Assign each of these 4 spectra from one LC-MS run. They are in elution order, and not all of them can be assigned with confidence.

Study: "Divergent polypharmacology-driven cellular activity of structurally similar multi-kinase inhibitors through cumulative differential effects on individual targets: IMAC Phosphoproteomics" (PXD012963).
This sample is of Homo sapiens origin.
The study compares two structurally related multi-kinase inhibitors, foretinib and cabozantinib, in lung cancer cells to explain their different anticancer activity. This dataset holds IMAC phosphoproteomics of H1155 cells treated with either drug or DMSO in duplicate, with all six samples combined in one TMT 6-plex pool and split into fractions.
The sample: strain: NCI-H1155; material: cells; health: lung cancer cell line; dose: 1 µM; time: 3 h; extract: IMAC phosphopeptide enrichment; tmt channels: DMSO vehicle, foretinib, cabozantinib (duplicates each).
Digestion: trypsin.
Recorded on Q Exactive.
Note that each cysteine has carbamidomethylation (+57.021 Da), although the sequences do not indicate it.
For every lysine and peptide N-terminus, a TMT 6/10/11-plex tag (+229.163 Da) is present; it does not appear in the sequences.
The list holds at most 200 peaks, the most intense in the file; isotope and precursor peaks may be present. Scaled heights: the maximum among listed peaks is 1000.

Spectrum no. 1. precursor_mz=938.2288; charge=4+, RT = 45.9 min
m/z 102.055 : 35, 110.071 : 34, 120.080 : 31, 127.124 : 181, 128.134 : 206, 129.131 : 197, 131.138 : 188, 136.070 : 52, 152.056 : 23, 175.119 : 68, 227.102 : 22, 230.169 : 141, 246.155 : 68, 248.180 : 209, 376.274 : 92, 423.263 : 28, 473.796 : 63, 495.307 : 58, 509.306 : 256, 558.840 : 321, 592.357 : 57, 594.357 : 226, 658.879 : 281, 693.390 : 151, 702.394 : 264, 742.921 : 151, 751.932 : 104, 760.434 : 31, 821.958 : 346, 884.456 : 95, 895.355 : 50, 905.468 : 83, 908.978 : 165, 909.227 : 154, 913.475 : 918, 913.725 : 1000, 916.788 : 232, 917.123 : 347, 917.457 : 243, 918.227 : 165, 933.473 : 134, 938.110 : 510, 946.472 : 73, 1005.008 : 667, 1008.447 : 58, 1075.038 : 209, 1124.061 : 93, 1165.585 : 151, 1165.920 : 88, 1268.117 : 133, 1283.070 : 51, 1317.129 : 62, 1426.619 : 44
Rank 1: KNGSTAVAESVAS[+79.9663]PQKTMSVLSCICEAR isolated at M+1 (0.90)
Formula: C145[13C]12H270N40[15N]3O53PS3
Fragment ions:
- 102.06: Imm-E
- 127.12: reporter ion
- 128.13: reporter ion
- 129.13: reporter ion
- 131.14: reporter ion
- 175.12: y1
- 230.17: tag ion
- 246.16: y2
- 423.26: b4++
- 509.31: b6++
- 558.84: b7++
- 594.36: b8++
- 658.88: b9++
- 693.39: b10-H2O++
- 702.39: b10++
- 742.92: b11-H2O++
- 751.93: b11++
- 821.96: b13-H3PO4++
- 913.48: prec-H3PO4++++
- 913.73: prec-H3PO4++++ isotope
- 933.47: prec-H2O++++
- 1005.01: y15++
- 1008.45: y8
- 1075.04: y17-H3PO4++
- 1268.12: y21-H3PO4++

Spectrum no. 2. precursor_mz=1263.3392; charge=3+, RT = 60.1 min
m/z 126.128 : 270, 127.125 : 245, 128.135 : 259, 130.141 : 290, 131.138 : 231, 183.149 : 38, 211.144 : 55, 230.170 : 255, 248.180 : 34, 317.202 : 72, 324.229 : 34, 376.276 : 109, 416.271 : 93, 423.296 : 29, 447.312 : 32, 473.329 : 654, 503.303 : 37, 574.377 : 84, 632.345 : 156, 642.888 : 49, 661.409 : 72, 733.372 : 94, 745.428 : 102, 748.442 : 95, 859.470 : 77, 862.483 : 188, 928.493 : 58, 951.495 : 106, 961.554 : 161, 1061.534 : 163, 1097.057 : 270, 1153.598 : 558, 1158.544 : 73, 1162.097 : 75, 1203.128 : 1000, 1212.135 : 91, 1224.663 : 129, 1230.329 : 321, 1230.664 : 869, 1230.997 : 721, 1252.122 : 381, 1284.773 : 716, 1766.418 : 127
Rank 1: SVSEINS[+79.9663]DDELSGKGYALVPIIVNSSTPK isolated at M+1 (0.70); SVSEINSDDELS[+79.9663]GKGYALVPIIVNSSTPK isolated at M+1 (0.25)
Fragment ions, taking the likeliest candidate:
- 126.13: reporter ion
- 127.13: reporter ion
- 128.14: reporter ion
- 130.14: reporter ion
- 131.14: reporter ion
- 183.15: internal PI-CO
- 211.14: internal PI
- 230.17: tag ion
- 317.20: b1
- 324.23: internal PII
- 376.28: y1
- 416.27: b2
- 423.30: internal LVPI
- 473.33: y2
- 503.30: b3
- 574.38: y3
- 632.35: b4
- 642.89: y10++
- 661.41: y4
- 745.43: b5
- 748.44: y5
- 859.47: b6
- 862.48: y6
- 928.49: b7-H3PO4
- 951.50: b14-H3PO4++
- 961.55: y7
- 1061.53: b16-H3PO4++
- 1097.06: b17-H3PO4++
- 1153.60: b18-H3PO4++
- 1158.54: b9-H3PO4
- 1203.13: b19-H3PO4++
- 1252.12: b19++
- 1284.77: y10

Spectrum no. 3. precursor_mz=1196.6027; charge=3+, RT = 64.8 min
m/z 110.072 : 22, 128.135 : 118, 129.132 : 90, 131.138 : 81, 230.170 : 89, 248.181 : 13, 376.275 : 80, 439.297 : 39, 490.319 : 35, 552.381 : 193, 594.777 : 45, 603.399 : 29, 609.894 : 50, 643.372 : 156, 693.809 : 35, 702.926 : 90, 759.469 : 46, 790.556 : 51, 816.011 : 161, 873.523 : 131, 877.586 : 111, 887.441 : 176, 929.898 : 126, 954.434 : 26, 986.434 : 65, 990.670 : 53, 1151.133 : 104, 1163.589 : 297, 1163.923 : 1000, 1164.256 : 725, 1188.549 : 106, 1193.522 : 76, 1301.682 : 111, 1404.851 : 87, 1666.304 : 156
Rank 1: RAADEDWDS[+79.9663]ELEDDLLGEDLLSGKK isolated at M+1 (0.99)
Formula: C143[13C]12H248N34[15N]3O57P
Fragment ions:
- 128.14: reporter ion
- 129.13: reporter ion
- 131.14: reporter ion
- 230.17: tag ion
- 376.28: y1
- 439.30: y4++
- 552.38: y6++
- 594.78: b8++
- 609.89: y7++
- 643.37: b4
- 693.81: b10-H3PO4++
- 702.93: y9++
- 759.47: y10++
- 790.56: y3
- 816.01: y11++
- 873.52: y12++
- 877.59: y4
- 887.44: b6
- 929.90: b14-H3PO4++
- 986.43: b15-H3PO4++
- 990.67: y5
- 1151.13: y17-H3PO4++
- 1188.55: b8
- 1193.52: b19-H3PO4++
- 1301.68: y19-H3PO4++
- 1404.85: y9

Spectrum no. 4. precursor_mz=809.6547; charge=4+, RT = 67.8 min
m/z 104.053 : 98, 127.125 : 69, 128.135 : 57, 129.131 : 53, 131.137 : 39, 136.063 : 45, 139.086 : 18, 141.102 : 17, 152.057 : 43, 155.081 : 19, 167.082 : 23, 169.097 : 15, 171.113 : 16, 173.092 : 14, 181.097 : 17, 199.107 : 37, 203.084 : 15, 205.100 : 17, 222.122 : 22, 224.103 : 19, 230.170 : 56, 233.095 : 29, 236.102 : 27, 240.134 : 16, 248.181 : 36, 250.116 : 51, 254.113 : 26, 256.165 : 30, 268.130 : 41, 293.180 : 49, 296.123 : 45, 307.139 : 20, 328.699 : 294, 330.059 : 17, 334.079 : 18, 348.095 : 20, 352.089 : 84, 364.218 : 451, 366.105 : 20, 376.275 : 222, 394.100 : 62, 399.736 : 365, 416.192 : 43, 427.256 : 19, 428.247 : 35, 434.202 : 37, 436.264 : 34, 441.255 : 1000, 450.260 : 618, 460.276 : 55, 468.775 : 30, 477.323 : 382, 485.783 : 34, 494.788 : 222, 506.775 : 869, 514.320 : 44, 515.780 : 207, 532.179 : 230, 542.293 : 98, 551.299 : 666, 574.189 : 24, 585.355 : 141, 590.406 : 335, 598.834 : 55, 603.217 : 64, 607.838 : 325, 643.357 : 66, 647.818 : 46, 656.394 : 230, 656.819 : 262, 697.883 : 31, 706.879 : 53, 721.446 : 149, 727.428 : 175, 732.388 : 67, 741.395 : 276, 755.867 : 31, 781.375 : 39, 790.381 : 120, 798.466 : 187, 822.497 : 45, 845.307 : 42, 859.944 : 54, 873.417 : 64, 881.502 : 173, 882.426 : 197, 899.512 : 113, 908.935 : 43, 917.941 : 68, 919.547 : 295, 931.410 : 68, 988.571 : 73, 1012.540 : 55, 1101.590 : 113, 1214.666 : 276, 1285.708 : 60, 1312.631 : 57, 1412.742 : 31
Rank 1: AAAAAAAATMALAAP[+15.9949]S[+79.9663]S[+79.9663]PTPESPTMLTK isolated at M+2 (0.40); AAAAAAAATMALAAPS[+79.9663]S[+79.9663]P[+15.9949]TPESPTMLTK isolated at M+2 (0.30); AAAAAAAATMALAAPS[+79.9663]S[+79.9663]PTP[+15.9949]ESPTMLTK isolated at M+2 (0.30)
Fragment ions, taking the likeliest candidate:
- 104.05: Imm-M
- 127.13: reporter ion
- 128.14: reporter ion
- 129.13: reporter ion
- 131.14: reporter ion
- 230.17: tag ion
- 256.17: internal ALA
- 334.08: internal AP[+15.9949]S[+79.9663]-H2O
- 348.10: internal S[+79.9663]PT-H2O
- 352.09: internal AP[+15.9949]S[+79.9663]
- 366.11: internal S[+79.9663]PT
- 376.28: y1
- 460.28: y6++
- 477.32: y2
- 494.79: y7-H2O++
- 514.32: b4
- 585.36: b5
- 590.41: y3
- 607.84: y9-H2O++
- 656.39: b6
- 706.88: y11-H2O++
- 721.45: y4
- 727.43: b7
- 790.38: y12-H2O++
- 798.47: b8
- 822.50: y5
- 881.50: b9-H2O
- 899.51: b9
- 919.55: y6
- 988.57: y7-H2O
- 1012.54: b10-H2O
- 1101.59: b11
- 1214.67: b12
- 1285.71: b13